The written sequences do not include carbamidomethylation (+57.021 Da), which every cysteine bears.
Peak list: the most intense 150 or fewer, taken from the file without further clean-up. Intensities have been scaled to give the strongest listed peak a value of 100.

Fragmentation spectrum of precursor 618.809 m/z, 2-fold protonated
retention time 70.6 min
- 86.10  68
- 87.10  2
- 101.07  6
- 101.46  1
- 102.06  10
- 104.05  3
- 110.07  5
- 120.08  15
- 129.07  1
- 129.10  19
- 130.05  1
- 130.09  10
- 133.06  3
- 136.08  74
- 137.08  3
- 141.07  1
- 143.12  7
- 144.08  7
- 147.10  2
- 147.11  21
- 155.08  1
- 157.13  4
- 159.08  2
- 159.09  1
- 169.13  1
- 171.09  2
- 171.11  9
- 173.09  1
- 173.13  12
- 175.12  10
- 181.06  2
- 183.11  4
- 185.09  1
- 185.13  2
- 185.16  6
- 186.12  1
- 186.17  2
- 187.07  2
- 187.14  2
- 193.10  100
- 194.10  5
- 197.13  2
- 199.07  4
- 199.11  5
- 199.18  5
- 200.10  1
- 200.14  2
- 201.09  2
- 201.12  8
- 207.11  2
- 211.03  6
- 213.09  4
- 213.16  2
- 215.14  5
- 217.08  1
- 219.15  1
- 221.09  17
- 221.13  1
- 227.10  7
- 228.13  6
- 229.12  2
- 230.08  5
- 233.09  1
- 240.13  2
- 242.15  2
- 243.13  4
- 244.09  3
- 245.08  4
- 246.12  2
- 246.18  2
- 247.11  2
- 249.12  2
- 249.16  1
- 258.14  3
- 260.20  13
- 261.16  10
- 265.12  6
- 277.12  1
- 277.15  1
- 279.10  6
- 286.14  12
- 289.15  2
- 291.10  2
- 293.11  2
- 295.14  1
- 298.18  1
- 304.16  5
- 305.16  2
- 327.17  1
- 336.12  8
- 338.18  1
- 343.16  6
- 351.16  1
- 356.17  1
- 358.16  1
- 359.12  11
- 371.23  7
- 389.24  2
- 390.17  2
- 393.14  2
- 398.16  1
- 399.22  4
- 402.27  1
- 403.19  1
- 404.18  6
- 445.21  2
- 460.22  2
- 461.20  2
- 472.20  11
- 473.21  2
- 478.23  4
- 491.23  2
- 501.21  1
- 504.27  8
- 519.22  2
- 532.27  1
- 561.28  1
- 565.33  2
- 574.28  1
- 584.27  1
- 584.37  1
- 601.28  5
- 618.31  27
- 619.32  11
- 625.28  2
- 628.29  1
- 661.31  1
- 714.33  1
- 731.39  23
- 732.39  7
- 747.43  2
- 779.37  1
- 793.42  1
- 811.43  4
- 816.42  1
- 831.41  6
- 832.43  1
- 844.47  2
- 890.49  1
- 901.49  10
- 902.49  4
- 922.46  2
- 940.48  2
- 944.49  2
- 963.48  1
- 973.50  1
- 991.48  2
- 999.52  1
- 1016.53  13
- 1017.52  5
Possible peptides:
1. GYDGLINDEIK - almost certain
Mods: none; Formula: C54H85N13O20; Calculated monoisotopic mass: 1235.6034 Da; Intensity explained: 62%; Bonds covered: 8 of 10; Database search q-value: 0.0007; Measured neutral mass: 1235.603 Da
Peaks accounted for:
- 86.10: L/I immonium
- 87.10: L/I immonium M+1
- 102.06: E immonium
- 129.10: y1-H2O
- 130.09: y1-NH3
- 136.08: Y immonium
- 137.08: Y immonium M+1
- 143.12: int GL-CO
- 147.11: y1
- 171.11: int GL
- 193.10: a2
- 194.10: a2 M+1
- 200.14: int IN-CO
- 215.14: int EI-CO
- 217.08: int DE-CO
- 221.09: b2
- 228.13: int IN
- 230.08: int ND
- 243.13: int EI
- 245.08: int DE
- 260.20: y2
- 279.10: int YD
- 286.14: int DGL
- 336.12: b3
- 343.16: int IND
- 358.16: int DEI
- 359.12: int NDE
- 371.23: y3-H2O
- 389.24: y3
- 393.14: b4
- 399.22: int DGLI
- 472.20: int INDE
- 504.27: y4
- 731.39: y6
- 732.39: y6 M+1
- 844.47: y7
- 901.49: y8
- 902.49: y8 M+1
- 1016.53: y9
- 1017.52: y9 M+1

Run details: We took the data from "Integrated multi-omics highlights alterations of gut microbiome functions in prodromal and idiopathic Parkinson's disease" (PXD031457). Recorded for this sample: organism: human gut metagenome; material: feces. Proteins were proteolysed with trypsin. Measured on Q Exactive HF.